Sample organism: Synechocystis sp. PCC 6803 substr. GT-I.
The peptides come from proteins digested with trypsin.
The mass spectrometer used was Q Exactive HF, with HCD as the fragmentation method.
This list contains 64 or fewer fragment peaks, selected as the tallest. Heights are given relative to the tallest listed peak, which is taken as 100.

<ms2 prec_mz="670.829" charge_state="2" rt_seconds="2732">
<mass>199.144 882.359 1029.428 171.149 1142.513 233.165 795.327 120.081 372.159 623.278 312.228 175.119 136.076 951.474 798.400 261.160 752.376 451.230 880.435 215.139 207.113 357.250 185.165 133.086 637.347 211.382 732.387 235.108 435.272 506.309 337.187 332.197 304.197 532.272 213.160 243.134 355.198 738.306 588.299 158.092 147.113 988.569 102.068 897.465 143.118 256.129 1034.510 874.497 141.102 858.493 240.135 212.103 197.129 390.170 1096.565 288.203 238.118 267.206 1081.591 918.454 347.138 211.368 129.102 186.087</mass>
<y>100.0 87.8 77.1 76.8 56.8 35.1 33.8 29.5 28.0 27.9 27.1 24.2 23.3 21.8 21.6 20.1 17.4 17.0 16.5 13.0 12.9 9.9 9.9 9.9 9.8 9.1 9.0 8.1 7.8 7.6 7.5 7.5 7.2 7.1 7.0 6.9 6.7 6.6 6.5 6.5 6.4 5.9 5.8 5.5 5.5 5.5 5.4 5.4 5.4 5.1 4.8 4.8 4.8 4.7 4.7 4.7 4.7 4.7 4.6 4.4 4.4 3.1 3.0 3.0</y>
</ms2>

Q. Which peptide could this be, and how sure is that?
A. {"VVLFSGDGDFER": "very high"}

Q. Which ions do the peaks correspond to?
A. y1 (175.119); y3 (451.230); y5 (623.278); y6 (738.306); y7 (795.327); y8 (882.359); y9 (1029.428); y10 (1142.513); b2 (199.144); b3 (312.228); y1-NH3 (158.092); a2 (171.149); VL-CO internal (185.165); FS-CO internal (207.113); VL internal (213.160); LF-CO internal (233.165); FS internal (235.108); LF internal (261.160); imm(F) (120.081)

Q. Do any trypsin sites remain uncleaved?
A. Zero.

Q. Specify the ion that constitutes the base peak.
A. m/z 199.144 is due to b2, that is, the first 2 residues (VV), charge 1+.